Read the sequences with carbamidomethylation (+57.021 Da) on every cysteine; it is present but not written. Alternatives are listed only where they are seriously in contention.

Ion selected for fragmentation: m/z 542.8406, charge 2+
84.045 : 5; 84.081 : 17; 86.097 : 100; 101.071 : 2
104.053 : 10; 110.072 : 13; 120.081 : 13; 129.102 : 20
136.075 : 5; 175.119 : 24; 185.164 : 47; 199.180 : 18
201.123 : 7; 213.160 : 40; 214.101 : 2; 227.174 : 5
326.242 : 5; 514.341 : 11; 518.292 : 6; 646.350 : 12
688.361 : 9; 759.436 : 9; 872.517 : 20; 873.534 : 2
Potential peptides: {"LVLIQGNLSK": 0.90}
Modifications: none
Formula: C49H89N13O14
Monoisotopic mass: 1083.6652 Da
Precursor error: +1.3 ppm
Share of listed intensity explained: 78%
Bond coverage: 4 of 9
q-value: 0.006
Stretches of unproven order: L1-V2, G6-K10
Fragment assignments:
84.045  Imm-Q-NH3
84.081  Imm-K-NH3
86.097  Imm-L/I
101.071  Imm-Q
129.102  y(1)-H2O
185.164  a(2)
199.180  int(LI-CO)
201.123  int(LS)
213.160  b(2)
227.174  int(LI)
326.242  b(3)
518.292  y(5)
646.350  y(6)
759.436  y(7)
872.517  y(8)

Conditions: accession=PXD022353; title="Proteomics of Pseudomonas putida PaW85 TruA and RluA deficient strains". Sample from Pseudomonas putida KT2440. Sample details: strain: PaW85 (KT2440 isogenic); material: whole cells; genotype: rluA deletion; medium: M9 glucose + casamino acids; time: mid-log phase. The proteins were cleaved with trypsin. What were the spectra measured on? LTQ Orbitrap XL.